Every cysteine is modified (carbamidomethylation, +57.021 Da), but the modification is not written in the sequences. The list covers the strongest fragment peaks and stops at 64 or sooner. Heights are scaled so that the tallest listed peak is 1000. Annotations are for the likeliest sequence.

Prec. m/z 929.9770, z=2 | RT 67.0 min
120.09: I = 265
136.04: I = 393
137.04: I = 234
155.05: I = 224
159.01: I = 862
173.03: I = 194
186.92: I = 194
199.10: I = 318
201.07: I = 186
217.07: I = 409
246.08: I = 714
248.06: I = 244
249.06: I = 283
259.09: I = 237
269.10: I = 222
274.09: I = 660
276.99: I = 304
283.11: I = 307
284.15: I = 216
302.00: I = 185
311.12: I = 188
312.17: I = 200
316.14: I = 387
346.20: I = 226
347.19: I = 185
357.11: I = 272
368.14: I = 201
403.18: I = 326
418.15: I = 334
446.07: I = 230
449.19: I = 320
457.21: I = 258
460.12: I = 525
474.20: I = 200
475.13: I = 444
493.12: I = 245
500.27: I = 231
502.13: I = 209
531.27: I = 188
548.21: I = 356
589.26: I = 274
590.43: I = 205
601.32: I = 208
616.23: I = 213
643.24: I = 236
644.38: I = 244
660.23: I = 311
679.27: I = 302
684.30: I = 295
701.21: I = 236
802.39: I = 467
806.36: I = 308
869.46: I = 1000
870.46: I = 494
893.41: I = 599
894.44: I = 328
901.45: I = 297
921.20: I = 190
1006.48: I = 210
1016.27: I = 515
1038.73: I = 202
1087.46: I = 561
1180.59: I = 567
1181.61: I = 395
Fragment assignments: [(155.05, "y1 +K(+8.01)"), (269.10, "y2 +N"), (368.14, "y3 +V"), (531.27, "y4 +Y"), (644.38, "y5 +L"), (869.46, "y7 +PQ"), (1180.59, "y10 +PTI"), (276.99, "b2 +EF"), (493.12, "b4 +SE"), (679.27, "b5 +W"), (1087.46, "b9"), (259.09, "b2-H2O"), (346.20, "b3-H2O"), (475.13, "b4-H2O"), (249.06, "a2"), (921.20, "parent-H2O++"), (120.09, "immonium F"), (136.04, "immonium Y"), (159.01, "immonium W"), (870.46, "y7 M+1"), (1181.61, "y10 M+1")]
Assignment: EFSEWPTIPQLYVNK(+8.01), 0.99
Modifications: a heavy SILAC label on K15
Chemical formula: C82[13C]6H127N17[15N]2O25
Calculated mass: 1857.9392 Da
Mass error: +0.1 ppm
Explained intensity: 38%
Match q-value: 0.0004
Species: Saccharomyces cerevisiae
Precursor neutral mass: 1857.939 Da

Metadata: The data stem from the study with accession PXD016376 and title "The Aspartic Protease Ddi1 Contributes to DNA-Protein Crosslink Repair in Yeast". The material is from Saccharomyces cerevisiae. The sample: material: chromatin fraction. Digestion: trypsin. Acquisition: HCD on Orbitrap Fusion. Expect fragment mass errors of up to 0.5 m/z.